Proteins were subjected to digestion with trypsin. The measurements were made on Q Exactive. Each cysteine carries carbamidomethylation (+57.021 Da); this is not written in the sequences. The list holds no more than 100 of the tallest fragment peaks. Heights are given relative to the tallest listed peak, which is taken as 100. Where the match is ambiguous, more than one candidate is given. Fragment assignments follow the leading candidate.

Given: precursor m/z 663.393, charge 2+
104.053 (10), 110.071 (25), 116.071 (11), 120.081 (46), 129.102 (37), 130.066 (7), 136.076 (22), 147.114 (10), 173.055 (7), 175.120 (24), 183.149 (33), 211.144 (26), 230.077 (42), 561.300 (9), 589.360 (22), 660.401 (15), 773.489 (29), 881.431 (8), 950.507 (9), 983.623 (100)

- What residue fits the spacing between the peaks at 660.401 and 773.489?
  Here the gap is 113.088, a match for leucine or isoleucine (L/I) with its residue mass of 113.084.

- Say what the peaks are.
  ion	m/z
b2	173.055
y1	175.120
internal IP-CO	183.149
internal IP	211.144
b3	230.077
y5	589.360
y6	660.401
y7	773.489
y9	983.623

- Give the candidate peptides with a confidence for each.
  DGGIPLLATLLSR, 0.99

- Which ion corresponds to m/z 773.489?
  The m/z 773.489 peak is y7, meaning the last 7 residues (LATLLSR), charge 1+.

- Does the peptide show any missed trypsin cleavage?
  No.

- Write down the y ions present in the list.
  y1, y5, y6, y7 and y9.

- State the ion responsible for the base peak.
  m/z 983.623, ion y9, the last 9 residues (PLLATLLSR), charge 1+.